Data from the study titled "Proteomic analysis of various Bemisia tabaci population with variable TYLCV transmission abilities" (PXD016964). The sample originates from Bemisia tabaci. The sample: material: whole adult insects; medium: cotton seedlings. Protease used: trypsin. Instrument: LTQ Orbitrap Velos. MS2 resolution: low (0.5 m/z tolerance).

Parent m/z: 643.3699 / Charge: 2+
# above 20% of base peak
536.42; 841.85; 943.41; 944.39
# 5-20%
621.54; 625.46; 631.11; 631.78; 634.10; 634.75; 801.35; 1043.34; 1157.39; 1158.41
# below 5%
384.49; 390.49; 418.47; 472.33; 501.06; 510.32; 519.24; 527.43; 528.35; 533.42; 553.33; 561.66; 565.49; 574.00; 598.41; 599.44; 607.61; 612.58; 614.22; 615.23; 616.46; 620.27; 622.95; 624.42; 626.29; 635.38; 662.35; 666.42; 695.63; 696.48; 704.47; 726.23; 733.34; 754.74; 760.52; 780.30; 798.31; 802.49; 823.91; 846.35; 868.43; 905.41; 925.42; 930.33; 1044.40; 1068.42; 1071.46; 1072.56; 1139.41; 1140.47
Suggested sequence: TLKPLAEDTVAK
Posterior probability: 99%
PTMs: none | Monoisotopic mass: 1284.7289 Da | Error: -2.9 ppm | Intensity explained: 52% | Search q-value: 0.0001 | Protein match: Protein takeout (BEMITA_LOCUS6253, A0A9P0F0X2) | Residues: 220-231 | Precursor neutral mass: 1284.725 Da | Order not shown by the fragments: T1-L2, E7-D8, T9-V10
Annotation: 662.35: y6; 733.34: y7; 846.35: y8; 943.41: y9; 1071.46: y10; 536.42: y10^2; 553.33: b5; 624.42: b6; 868.43: b8; 1068.42: b10; 1139.41: b11; 634.10: prec-18^2; 944.39: y9 iso1; 1072.56: y10 iso1